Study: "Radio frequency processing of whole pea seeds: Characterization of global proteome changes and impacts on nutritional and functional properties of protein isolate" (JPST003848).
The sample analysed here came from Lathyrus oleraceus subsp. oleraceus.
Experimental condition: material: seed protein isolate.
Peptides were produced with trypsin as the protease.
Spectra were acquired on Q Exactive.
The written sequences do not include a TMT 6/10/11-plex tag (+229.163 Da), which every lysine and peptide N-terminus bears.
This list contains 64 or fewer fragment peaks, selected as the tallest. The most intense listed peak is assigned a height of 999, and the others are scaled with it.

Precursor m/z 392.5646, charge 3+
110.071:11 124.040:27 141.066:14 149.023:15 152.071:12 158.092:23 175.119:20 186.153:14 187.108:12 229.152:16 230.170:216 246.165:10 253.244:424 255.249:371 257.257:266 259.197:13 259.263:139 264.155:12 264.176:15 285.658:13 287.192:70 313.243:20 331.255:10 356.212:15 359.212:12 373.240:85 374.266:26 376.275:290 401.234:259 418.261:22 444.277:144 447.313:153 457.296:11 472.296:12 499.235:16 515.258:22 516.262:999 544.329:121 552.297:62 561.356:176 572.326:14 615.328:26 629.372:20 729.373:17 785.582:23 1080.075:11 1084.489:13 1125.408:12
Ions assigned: 376.28 y1, 447.31 y2, 561.36 y3, 287.19 b1, 401.23 b2, 516.26 b3, 615.33 b4, 729.37 b5, 544.33 y3-NH3, 499.24 b3-NH3, 259.20 a1, 373.24 a2, 230.17 whole tag
Candidate sequences:
1. GNDVNAK - 0.99
Modified residues: only the fixed ones
Elemental formula: C44[13C]8H88N12[15N]2O16
Calculated mass: 1174.6712 Da
Bond coverage: 6 of 6
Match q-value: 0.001
Protein's organism: Pisum sativum
Order taken from the database: none